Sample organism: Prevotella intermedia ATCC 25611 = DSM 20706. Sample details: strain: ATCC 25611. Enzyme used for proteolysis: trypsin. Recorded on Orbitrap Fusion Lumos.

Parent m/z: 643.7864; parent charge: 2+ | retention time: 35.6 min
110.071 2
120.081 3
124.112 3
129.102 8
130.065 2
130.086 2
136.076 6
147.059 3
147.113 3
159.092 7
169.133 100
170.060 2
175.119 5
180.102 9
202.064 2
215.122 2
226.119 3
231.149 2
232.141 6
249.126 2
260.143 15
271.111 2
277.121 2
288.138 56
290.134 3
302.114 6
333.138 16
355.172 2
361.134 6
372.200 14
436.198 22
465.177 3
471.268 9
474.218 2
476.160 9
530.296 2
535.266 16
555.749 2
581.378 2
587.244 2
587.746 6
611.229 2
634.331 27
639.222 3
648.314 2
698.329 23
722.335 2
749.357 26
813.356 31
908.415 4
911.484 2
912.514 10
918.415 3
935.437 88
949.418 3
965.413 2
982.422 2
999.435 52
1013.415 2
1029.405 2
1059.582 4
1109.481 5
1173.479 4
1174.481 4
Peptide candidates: not identified
Neutral mass: 1285.558 Da